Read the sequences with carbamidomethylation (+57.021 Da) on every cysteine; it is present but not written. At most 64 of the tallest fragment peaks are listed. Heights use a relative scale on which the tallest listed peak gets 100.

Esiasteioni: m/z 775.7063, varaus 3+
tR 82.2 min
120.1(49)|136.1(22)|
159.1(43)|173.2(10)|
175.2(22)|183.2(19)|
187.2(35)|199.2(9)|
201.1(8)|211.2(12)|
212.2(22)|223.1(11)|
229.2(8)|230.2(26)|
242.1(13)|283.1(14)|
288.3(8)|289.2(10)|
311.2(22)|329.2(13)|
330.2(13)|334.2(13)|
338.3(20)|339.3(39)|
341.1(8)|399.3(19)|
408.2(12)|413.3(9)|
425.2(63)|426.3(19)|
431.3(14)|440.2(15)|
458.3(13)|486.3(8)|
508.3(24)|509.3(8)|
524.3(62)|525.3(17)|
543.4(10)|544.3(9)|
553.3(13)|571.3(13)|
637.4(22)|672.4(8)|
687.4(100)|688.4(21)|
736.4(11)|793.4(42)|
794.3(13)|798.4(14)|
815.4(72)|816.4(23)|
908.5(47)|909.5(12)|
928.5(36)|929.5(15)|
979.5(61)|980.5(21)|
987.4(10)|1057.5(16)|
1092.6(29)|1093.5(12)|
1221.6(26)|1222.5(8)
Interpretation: SVFPIQSYSGN[Deamidated]SELQYVSYR
How sure: moderate, 80%
Competing matches: SVFPIQ[Deamidated]SYSGNSELQYVSYR - very low, 10%
Measured neutral mass: 2324.097 Da
Peak identities for the first candidate:
120.1(49) imm(F)|136.1(22) imm(Y)|
159.1(43) a2|173.2(10) unknown|
175.2(22) y1|183.2(19) unknown|
187.2(35) b2|199.2(9) unknown|
201.1(8) unknown|211.2(12) unknown|
212.2(22) unknown|223.1(11) unknown|
229.2(8) unknown|230.2(26) unknown|
242.1(13) unknown|283.1(14) unknown|
288.3(8) unknown|289.2(10) unknown|
311.2(22) unknown|329.2(13) unknown|
330.2(13) unknown|334.2(13) b3|
338.3(20) y2|339.3(39) unknown|
341.1(8) unknown|399.3(19) unknown|
408.2(12) y3-NH3 or y6^2|413.3(9) b4-H2O|
425.2(63) y3|426.3(19) y3+i|
431.3(14) b4|440.2(15) unknown|
458.3(13) unknown|486.3(8) unknown|
508.3(24) unknown|509.3(8) unknown|
524.3(62) y4|525.3(17) y4+i|
543.4(10) unknown|544.3(9) unknown|
553.3(13) unknown|571.3(13) unknown|
637.4(22) unknown|672.4(8) b6|
687.4(100) y5|688.4(21) y5+i|
736.4(11) unknown|793.4(42) unknown|
794.3(13) unknown|798.4(14) y6-NH3|
815.4(72) y6|816.4(23) y6+i|
908.5(47) unknown|909.5(12) unknown|
928.5(36) y7|929.5(15) y7+i|
979.5(61) unknown|980.5(21) unknown|
987.4(10) unknown|1057.5(16) y8|
1092.6(29) unknown|1093.5(12) unknown|
1221.6(26) unknown|1222.5(8) unknown

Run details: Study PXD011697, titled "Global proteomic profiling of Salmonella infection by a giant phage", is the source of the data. Sample conditions: organism: Salmonella enterica serovar Typhimurium; material: cells; medium: M9CA medium with glucose. Proteolysis: trypsin. Tandem mass spectra were obtained on Orbitrap Fusion Lumos. Fragment m/z values are accurate only to about 0.5.